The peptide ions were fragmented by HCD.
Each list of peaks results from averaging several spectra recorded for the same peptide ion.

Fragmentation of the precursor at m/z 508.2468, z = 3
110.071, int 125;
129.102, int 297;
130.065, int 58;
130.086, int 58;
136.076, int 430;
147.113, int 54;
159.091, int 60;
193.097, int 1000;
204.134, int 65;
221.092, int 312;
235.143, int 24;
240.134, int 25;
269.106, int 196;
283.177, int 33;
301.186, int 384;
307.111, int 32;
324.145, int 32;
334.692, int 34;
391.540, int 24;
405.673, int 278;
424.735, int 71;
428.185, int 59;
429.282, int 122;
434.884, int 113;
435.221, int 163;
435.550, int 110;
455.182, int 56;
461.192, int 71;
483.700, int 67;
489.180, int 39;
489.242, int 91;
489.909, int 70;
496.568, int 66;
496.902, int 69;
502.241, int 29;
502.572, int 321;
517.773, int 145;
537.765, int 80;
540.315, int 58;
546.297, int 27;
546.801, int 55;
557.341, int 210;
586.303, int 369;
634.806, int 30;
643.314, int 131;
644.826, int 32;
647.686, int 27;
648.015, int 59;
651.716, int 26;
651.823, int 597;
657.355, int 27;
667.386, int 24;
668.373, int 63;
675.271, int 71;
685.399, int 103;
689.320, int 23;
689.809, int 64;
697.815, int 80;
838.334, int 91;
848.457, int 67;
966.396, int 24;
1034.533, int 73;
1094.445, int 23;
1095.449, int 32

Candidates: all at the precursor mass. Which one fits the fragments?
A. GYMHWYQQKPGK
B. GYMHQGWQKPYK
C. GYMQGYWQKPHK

A, that is, GYMHWYQQKPGK.

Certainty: confident, 99%
Fragment ions: 147.11 is y1 | 204.13 is y2 | 301.19 is y3 | 429.28 is y4 | 557.34 is y5 | 685.40 is y6 | 848.46 is y7 | 424.74 is y7^2 | 1034.53 is y8 | 517.77 is y8^2 | 586.30 is y9^2 | 651.82 is y10^2 | 434.88 is y10^3 | 489.24 is y11^3 | 221.09 is b2 | 675.27 is b5 | 838.33 is b6 | 966.40 is b7 | 483.70 is b7^2 | 1094.45 is b8 | 129.10 is y1-H2O | 130.09 is y1-NH3 | 283.18 is y3-H2O | 540.32 is y5-NH3 | 668.37 is y6-NH3 | 334.69 is y6-NH3^2 | 643.31 is y10-NH3^2 | 193.10 is a2 | 502.24 is precursor-H2O^3 | 502.57 is precursor-NH3^3 | 269.11 is int MH | 324.15 is int HW | 455.18 is int MHW | 110.07 is imm(H) | 136.08 is imm(Y) | 159.09 is imm(W) | 435.22 is y10^3 M+1 | 435.55 is y10^3 M+2